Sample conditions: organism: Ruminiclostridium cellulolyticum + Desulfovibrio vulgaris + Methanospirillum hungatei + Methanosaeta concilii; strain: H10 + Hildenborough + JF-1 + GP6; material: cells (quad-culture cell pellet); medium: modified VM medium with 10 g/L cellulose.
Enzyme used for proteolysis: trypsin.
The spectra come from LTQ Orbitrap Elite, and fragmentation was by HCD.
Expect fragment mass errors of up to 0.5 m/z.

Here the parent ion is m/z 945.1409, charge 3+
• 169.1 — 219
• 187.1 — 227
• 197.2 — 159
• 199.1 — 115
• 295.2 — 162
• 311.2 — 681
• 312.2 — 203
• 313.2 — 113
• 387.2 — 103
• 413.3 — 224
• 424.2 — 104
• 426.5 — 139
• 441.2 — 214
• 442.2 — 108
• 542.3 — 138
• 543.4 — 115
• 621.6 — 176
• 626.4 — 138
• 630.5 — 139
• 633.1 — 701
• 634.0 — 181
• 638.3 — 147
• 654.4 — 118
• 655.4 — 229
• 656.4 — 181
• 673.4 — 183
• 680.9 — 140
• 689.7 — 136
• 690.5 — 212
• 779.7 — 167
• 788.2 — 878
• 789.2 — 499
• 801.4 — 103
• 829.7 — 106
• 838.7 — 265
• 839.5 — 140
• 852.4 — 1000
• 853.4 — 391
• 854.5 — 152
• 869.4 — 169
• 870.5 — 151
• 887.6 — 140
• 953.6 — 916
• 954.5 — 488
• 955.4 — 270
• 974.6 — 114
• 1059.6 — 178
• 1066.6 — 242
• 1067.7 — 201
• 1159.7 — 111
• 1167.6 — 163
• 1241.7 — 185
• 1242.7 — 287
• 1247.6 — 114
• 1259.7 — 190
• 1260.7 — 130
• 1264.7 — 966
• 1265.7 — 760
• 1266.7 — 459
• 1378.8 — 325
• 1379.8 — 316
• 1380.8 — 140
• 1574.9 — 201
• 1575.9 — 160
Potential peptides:
#1 TNGSVTIDVGDVTPVNPTITPSTASFDK (0.90)
Modified residues: none | Elemental formula: C122H197N31O46 | Calculated mass: 2832.4029 Da | Precursor error: -0.7 ppm | Cleavages seen: 11 of 27 | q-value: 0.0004 | Taxon: Ruminiclostridium cellulolyticum | Measured neutral mass: 2832.401 Da | Order taken from the database: T1-I7, D8-V9, G10-D11, P14-V15, P21-K28
Matched peaks:
852.4 → y8
1264.7 → y12
953.6 → y9
788.2 → y15(2+)
1265.7 → y12 iso1
633.1 → y12(2+)
954.5 → y9 iso1
853.4 → y8 iso1
1378.8 → y13
1379.8 → y13 iso1
1242.7 → b13-NH3
838.7 → y16(2+)
1066.6 → y10
655.4 → b7-H2O
441.2 → b5-H2O
1574.9 → y15
1067.7 → y10 iso1
1259.7 → b13
1241.7 → b13-H2O
673.4 → b7
1059.6 → b11
869.4 → b9-H2O
1167.6 → y11
1575.9 → y15 iso1
887.6 → b9
630.5 → b13(2+)
542.3 → b6-H2O
1260.7 → b13 iso1
199.1 → b2-NH3
1247.6 → y12-NH3
829.7 → y16-H2O(2+)